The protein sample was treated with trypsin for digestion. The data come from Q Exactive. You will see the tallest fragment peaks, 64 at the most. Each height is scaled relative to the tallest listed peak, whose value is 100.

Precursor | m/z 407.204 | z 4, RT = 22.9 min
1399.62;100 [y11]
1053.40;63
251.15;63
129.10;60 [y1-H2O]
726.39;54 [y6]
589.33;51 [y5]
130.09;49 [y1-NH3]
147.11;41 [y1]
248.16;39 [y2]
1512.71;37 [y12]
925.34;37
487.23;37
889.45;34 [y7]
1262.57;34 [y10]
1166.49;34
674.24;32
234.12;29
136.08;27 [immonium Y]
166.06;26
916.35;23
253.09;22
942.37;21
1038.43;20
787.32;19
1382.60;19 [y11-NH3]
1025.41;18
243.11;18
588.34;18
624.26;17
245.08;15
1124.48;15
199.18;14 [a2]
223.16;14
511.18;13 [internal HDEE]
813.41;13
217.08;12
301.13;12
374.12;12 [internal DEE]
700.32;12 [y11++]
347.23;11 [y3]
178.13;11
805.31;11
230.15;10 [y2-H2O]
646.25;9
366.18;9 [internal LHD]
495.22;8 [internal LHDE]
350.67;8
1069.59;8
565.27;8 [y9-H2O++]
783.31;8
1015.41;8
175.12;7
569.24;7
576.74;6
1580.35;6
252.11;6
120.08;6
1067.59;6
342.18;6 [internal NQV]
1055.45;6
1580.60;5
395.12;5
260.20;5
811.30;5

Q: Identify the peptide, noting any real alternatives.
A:
#1 ILHDEEYHNQVTK: 99%

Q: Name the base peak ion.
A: The ion at m/z 1399.62 is y11, corresponding to the last 11 residues (HDEEYHNQVTK), charge 1+.

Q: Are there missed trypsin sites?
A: Zero missed sites.

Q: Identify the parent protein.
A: HAMP domain protein (FUT82_15920, A0A0B7H301, Treponema phagedenis), residues 191 to 203.

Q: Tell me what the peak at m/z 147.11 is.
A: m/z 147.11 = y1; the last residue (K), charge 1+.